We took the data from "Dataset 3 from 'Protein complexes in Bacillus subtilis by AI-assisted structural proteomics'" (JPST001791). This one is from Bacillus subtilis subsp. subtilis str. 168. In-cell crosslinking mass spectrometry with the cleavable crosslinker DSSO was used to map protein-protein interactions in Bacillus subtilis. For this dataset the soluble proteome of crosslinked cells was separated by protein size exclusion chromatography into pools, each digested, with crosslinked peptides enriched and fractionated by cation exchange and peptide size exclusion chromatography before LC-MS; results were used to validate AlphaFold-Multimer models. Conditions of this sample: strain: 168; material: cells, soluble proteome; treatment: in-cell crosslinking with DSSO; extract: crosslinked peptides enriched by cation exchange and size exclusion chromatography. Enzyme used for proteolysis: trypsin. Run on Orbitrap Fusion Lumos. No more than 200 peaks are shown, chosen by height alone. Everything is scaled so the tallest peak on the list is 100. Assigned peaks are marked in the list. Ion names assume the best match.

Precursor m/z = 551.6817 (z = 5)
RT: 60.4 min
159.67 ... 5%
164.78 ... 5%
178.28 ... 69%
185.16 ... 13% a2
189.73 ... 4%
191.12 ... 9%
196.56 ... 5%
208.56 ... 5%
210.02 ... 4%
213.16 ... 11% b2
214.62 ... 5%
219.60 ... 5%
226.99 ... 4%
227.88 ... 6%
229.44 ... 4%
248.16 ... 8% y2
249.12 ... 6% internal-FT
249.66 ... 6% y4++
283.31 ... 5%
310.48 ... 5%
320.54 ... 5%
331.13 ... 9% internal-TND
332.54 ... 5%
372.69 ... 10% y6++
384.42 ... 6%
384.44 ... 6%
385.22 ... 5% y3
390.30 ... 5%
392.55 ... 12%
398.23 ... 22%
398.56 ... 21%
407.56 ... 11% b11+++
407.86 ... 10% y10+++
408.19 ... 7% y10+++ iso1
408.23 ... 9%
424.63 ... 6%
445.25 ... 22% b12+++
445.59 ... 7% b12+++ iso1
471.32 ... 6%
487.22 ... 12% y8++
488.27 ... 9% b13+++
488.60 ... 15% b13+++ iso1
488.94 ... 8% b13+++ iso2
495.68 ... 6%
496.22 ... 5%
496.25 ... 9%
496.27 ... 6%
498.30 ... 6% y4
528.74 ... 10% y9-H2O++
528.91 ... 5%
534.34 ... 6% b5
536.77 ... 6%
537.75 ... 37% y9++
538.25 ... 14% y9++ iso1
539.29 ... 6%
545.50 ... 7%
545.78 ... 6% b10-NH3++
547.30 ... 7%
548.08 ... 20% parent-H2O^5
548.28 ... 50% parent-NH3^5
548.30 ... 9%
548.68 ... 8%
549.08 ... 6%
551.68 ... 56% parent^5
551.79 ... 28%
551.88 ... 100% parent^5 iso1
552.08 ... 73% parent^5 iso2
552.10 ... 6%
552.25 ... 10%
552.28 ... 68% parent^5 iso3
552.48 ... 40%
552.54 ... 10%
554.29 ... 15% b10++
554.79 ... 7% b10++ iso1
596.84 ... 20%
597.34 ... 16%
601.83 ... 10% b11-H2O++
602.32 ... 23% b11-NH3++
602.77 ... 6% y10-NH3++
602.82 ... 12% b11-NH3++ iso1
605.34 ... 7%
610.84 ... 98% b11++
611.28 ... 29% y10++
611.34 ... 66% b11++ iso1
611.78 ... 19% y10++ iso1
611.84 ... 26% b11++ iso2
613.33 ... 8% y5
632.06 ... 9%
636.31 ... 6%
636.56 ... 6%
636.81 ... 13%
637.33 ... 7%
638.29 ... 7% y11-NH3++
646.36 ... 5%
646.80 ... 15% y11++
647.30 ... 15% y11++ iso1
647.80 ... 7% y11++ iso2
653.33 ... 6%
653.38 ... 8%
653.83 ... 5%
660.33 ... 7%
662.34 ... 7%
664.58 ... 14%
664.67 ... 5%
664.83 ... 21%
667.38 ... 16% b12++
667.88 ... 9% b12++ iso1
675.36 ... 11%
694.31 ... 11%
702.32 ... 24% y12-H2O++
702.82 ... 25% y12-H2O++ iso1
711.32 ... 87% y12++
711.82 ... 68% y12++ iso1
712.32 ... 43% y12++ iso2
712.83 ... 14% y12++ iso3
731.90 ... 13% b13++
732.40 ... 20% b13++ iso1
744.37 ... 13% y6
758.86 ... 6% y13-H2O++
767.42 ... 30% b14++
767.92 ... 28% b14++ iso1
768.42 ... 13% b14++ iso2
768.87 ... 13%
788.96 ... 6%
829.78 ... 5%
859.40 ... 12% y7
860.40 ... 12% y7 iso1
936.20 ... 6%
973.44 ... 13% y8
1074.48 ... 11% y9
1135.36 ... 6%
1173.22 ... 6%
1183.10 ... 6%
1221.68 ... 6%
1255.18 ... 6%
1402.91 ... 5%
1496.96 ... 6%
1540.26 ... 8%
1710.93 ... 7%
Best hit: VLAHISKDENLIEAFTNDMDIHTK, high, 99%
Chemical formula: C120H192N32O40S | Calculated mass: 2753.3694 Da | Bonds covered: 15 of 23 | Species: Bacillus subtilis | Neutral mass: 2753.372 Da | Order not fixed by the main ion series: V1-L2, A3-I5, S6-N10, T23-K24